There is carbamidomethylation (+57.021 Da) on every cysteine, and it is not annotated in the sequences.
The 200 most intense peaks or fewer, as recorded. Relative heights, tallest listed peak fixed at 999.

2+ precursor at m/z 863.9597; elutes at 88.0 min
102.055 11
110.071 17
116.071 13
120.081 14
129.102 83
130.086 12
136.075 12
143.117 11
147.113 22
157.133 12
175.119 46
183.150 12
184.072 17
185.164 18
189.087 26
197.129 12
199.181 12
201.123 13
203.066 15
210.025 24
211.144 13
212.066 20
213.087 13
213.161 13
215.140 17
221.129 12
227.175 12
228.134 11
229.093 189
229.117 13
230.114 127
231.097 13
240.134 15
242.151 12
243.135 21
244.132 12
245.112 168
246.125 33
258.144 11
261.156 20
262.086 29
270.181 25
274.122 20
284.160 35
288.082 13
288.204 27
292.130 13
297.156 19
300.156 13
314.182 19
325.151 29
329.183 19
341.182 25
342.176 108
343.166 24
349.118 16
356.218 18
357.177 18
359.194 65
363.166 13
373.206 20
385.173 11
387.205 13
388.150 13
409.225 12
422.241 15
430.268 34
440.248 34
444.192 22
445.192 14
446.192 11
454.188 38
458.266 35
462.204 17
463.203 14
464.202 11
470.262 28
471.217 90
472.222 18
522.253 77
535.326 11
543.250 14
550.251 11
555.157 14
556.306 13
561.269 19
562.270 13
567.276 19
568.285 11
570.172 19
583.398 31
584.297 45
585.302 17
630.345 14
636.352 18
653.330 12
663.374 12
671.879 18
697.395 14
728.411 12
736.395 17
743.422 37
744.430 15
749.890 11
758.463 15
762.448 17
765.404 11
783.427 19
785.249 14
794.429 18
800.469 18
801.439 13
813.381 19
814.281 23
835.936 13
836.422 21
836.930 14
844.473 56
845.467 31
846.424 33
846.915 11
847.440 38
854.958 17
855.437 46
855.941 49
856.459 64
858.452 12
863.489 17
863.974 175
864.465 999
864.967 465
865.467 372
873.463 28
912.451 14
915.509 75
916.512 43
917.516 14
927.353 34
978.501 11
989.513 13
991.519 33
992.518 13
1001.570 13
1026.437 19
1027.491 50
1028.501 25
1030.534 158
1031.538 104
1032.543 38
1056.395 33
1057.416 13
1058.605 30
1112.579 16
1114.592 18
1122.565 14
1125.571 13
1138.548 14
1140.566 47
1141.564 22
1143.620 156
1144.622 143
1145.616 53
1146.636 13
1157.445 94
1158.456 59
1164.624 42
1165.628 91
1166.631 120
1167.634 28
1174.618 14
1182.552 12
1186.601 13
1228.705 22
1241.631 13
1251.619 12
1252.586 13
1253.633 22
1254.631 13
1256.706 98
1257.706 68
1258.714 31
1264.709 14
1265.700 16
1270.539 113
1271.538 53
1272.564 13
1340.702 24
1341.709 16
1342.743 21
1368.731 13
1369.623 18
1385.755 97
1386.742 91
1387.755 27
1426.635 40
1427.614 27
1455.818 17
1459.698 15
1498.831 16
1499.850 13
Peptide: NNIEIIDATCPVVLR [firm, 99%]
Modified residues: only the fixed ones; Formula: C74H127N21O24S; Share of listed intensity explained: 27%; Cleavages seen: 11 of 14; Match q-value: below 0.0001; Neutral mass: 1725.905 Da; Order taken from the database: P11-V13
Fragment annotation: 102.055 -> imm. E, 175.119 -> y1, 212.066 -> b2-17, 229.093 -> b2, 288.204 -> y2, 300.156 -> internal IDA, 314.182 -> a3, 325.151 -> b3-17, 342.176 -> b3, 356.218 -> internal IEI, 357.177 -> internal NIE, 454.188 -> b4-17, 470.262 -> internal NIEI, 471.217 -> b4, 472.222 -> b4+i, 556.306 -> a5, 567.276 -> b5-17, 568.285 -> b5-17+i, 583.398 -> y5, 584.297 -> b5, 585.302 -> b5+i, 697.395 -> b6, 743.422 -> y6, 744.430 -> y6+i, 844.473 -> y7, 854.958 -> parent-18^2, 855.437 -> parent-17^2, 855.941 -> parent-17^2+i, 915.509 -> y8, 916.512 -> y8+i, 917.516 -> y8+2i, 1030.534 -> y9, 1031.538 -> y9+i, 1032.543 -> y9+2i, 1143.620 -> y10, 1144.622 -> y10+i, 1145.616 -> y10+2i, 1256.706 -> y11, 1257.706 -> y11+i, 1258.714 -> y11+2i, 1368.731 -> y12-17, 1385.755 -> y12, 1498.831 -> y13

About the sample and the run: The protease here was trypsin. Instrument = Orbitrap Exploris 480; fragmentation = HCD.